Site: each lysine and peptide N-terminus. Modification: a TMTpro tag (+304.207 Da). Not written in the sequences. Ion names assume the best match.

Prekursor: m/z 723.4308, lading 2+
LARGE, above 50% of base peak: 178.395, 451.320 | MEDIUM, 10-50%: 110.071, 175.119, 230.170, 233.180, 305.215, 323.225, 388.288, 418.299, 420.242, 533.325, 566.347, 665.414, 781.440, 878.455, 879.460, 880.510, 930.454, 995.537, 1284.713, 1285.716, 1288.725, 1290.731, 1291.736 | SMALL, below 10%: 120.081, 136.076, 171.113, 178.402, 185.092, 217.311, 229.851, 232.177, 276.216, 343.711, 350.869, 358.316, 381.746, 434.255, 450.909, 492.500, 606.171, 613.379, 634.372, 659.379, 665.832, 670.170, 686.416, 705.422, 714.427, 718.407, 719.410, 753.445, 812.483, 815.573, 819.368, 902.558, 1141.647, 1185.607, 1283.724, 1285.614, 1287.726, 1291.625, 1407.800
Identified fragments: y1 +K = 451.320; y2 +D = 566.347; y3 +V = 665.414; y4 +F = 812.483; b1 +D = 420.242; b2 +L = 533.325; b3 +T = 634.372; b4 +F = 781.440; b5 +V = 880.510; b6 +D = 995.537; a4 = 753.445; precursor-H2O²⁺ = 714.427; immonium F = 120.081; cleaved tag = 305.215
Candidate: DLTFVDK - high
Modified residues: only the fixed ones; Molecular formula: C54[13C]14H110N10[15N]4O19; Calculated mass: 1444.8423 Da; Taxon: Saccharomyces cerevisiae; Residues the ladder does not order: none

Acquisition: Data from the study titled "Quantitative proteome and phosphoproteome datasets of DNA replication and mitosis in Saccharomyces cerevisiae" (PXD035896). Sample organism: Saccharomyces cerevisiae. Recorded for this sample: strain: W303; material: cells; genotype: wild type; medium: YEPD (yeast extract, peptone, glucose); method: TMT isobaric labelling. enzyme=trypsin. How were the ions fragmented? By HCD.